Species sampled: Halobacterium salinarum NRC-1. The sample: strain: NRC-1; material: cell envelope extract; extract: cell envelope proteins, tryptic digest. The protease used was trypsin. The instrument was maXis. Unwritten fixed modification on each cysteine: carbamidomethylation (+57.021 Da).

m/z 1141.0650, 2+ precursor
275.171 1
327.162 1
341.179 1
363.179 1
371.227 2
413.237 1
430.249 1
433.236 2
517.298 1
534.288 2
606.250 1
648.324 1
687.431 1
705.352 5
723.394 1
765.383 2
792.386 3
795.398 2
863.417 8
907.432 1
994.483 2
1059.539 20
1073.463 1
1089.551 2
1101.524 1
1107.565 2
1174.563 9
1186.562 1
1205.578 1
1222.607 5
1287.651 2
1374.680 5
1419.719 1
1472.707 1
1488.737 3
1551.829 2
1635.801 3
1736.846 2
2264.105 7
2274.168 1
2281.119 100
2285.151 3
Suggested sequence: LSGISSTFNSLDPVASGNTASGAK
Estimated probability: 99%
Elemental formula: C96H157N27O37 | Precursor error: -3.5 ppm | Backbone bonds with an ion: 15 of 23 | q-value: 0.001 | Neutral mass: 2280.115 Da | Stretches of unproven order: L1-I4, P13-V14, A20-S21, G22-K24
Marked peaks: y_3 at 275.171 | b_4 at 371.227 | y_5 at 433.236 | y_6 at 534.288 | y_7 at 648.324 | y_8 at 705.352 | y_9 at 792.386 | y_10 at 863.417 | b_10 at 994.483 | y_12 at 1059.539 | b_11-H2O at 1089.551 | b_11 at 1107.565 | y_13 at 1174.563 | b_12-NH3 at 1205.578 | b_12 at 1222.607 | y_14 at 1287.651 | y_15 at 1374.680 | b_15-NH3 at 1472.707 | y_16 at 1488.737 | y_17 at 1635.801 | y_18 at 1736.846 | precursor at 2281.119